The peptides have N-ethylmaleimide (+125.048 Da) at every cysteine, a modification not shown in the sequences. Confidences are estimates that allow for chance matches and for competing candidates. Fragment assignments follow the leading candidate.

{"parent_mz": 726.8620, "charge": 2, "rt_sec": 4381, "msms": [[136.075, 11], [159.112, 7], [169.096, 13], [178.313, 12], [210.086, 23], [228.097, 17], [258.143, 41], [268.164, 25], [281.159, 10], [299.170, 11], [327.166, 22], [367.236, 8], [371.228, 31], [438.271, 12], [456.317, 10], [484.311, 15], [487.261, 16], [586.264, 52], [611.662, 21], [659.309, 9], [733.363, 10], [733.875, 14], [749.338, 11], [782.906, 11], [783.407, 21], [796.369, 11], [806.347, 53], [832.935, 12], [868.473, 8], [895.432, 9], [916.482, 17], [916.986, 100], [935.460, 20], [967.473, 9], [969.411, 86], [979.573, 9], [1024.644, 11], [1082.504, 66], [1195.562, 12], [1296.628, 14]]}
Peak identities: 969.411 y8, 1082.504 y9, 806.347 y7, 586.264 y5, 258.143 b3, 371.228 b4, 484.311 b5, 136.075 immonium Y, 456.317 a5
ID: SGLLLYGYPGCGK (0.99)
Modified residues: only the fixed ones
Molecular formula: C67H101N15O19S
Monoisotopic mass: 1451.7119 Da
Mass error: -1.7 ppm
Explained intensity: 42%
Order not fixed by the main ion series: S1-L3, G7-Y8, P9-K13
Probable second peptide in the scan: GTSVPAVVAVTDLAVHGDGTPGR, 3+, precursor 726.05. Ions: 487.261 y5, 659.309 y7, 796.369 y8, 895.432 y9

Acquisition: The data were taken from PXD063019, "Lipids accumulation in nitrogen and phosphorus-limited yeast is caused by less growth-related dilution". Species listed for the study: Yarrowia lipolytica and Rhodotorula toruloides. enzyme=trypsin. Note that fragmentation was by HCD.